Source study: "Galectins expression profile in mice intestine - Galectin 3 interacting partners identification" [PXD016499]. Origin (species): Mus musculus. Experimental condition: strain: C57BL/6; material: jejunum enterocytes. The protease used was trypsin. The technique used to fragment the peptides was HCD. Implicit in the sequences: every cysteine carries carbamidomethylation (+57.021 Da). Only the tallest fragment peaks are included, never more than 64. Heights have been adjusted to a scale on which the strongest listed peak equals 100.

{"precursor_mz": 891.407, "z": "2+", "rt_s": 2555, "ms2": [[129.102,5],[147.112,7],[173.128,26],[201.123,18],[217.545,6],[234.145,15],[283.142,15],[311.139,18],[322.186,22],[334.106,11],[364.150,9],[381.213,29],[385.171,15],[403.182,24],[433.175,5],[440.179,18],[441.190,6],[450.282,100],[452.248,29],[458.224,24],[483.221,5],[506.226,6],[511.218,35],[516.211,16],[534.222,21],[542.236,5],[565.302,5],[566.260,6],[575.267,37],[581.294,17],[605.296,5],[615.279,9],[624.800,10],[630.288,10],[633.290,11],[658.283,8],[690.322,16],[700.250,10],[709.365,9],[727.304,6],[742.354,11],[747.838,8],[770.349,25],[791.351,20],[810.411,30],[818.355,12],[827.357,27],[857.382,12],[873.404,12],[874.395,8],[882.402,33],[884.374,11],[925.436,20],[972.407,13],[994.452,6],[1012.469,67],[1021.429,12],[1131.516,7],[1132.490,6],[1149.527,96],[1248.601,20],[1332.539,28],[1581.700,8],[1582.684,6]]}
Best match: SLSDMVHSDTSGDFRK
Certainty: 99%
Modifications: none
Chemical formula: C73H116N22O28S
Intensity explained: 67%
Cleavages seen: 11 of 15
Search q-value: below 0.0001
Residues the ladder does not order: S1-L2, S11-D13, F14-R15
Identified fragments:
- y1-H2O, 129.102
- y1, 147.112
- a2, 173.128
- b2, 201.123
- internal-SDM, 334.106
- b4-H2O, 385.171
- b4, 403.182
- internal-SDMV, 433.175
- y3, 450.282
- a5, 506.226
- b5-H2O, 516.211
- b5, 534.222
- y10-H2O(2+), 566.260
- y10(2+), 575.267
- a6, 605.296
- b6-H2O, 615.279
- y11(2+), 624.800
- b6, 633.290
- y12(2+), 690.322
- y6, 709.365
- a7, 742.354
- y13(2+), 747.838
- b7, 770.349
- y14(2+), 791.351
- y7, 810.411
- b15(2+), 818.355
- b8, 857.382
- parent-H2O(2+), 882.402
- y8, 925.436
- b9, 972.407
- y9-H2O, 994.452
- y9, 1012.469
- y10-H2O, 1131.516
- y10, 1149.527
- y11, 1248.601
- b13, 1332.539
- y14, 1581.700